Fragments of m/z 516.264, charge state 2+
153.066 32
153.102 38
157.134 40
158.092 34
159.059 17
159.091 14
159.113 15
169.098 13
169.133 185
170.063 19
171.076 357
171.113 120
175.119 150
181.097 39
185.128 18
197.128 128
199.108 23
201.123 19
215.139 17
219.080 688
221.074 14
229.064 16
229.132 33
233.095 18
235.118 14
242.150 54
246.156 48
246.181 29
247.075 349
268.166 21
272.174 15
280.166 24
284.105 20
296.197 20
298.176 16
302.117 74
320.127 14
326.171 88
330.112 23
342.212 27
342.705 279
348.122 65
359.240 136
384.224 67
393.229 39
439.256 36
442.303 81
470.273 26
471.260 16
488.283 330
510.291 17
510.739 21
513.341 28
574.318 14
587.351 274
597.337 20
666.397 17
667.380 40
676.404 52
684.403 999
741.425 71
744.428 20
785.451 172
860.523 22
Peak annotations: 175.119: y1, 246.156: y2, 359.240: y3, 488.283: y4, 587.351: y5, 684.403: y6, 342.705: y6^2, 785.451: y7, 393.229: y7^2, 247.075: b2, 348.122: b3, 158.092: y1-17, 229.132: y2-17, 342.212: y3-17, 470.273: y4-18, 471.260: y4-17, 666.397: y6-18, 667.380: y6-17, 384.224: y7-18^2, 229.064: b2-18, 330.112: b3-18, 219.080: a2, 320.127: a3, 157.134: int LA-28, 169.133: int PV-28, 181.097: int TP-18, 185.128: int LA, 197.128: int PV, 199.108: int TP, 233.095: int MT, 280.166: int TPV-18, 298.176: int TPV, 326.171: int PVE, 439.256: int PVEL, 510.291: int PVELA
Candidate sequences:
1. DMTPVELAR (very high, 99%)
Modified residues: none; Chemical formula: C43H74N12O15S; Intensity explained: 78%; Backbone bonds with an ion: 7 of 8; From protein: Peptidase T (pepT, Q5LLU1); Protein positions: 334-342; Species: Ruegeria pomeroyi; Measured neutral mass: 1030.513 Da; Order not fixed by the main ion series: D1-M2
Apparently also in the isolation window: VAAIYAPVVK [z=2] - 171.113: b2, 242.150: b3, 246.181: y2, 442.303: y4, 513.341: y5, 676.404: y6, 860.523: y8

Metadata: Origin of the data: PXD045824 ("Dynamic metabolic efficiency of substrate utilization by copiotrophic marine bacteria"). Organisms in this study: Alteromonas macleodii and Ruegeria pomeroyi DSS-3. Sample conditions: strain: DSS-3; material: cells; medium: glucose + acetate. Digestion was done with trypsin. Measured on Orbitrap Fusion.